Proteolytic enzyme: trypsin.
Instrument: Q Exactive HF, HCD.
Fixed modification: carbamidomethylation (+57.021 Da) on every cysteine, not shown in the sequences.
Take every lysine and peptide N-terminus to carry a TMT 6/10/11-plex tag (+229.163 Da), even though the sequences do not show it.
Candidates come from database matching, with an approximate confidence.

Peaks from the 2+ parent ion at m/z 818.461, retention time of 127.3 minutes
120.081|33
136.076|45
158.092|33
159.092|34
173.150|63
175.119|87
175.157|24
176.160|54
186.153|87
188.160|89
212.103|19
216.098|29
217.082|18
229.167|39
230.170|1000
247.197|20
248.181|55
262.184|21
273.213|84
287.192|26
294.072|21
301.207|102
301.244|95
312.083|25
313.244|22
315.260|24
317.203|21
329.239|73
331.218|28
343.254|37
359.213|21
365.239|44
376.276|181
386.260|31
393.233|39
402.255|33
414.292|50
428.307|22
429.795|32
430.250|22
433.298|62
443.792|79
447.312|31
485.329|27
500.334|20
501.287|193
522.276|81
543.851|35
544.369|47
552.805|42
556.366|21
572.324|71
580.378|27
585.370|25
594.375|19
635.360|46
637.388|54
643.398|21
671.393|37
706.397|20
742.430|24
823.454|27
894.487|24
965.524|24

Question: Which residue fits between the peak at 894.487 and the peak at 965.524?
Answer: For a gap of 71.037, the match is alanine (A), with residue mass 71.037.

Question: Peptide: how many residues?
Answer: 13 residues long.

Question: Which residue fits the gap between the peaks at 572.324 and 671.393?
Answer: Peak-to-peak difference 99.069; matches valine (V), residue mass 99.068.

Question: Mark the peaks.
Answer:
m/z 376.276: y1 +K
m/z 433.298: y2 +G
m/z 637.388: y4 +GF
m/z 823.454: y6 +GE
m/z 894.487: y7 +A
m/z 965.524: y8 +A
m/z 329.239: b1 +V
m/z 386.260: b2 +G
m/z 501.287: b3 +D
m/z 572.324: b4 +A
m/z 671.393: b5 +V
m/z 742.430: b6 +A
m/z 301.244: a1
m/z 643.398: a5
m/z 120.081: Imm-F
m/z 230.170: tag ion

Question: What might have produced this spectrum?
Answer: VGDAVAAGEGFGK
Probability: 99%

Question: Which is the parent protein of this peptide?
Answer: Uncharacterized protein (EHUX00137_LOCUS953, A0A7S3REC5), residues 55 to 67 (other genes whose proteins hold it: 1).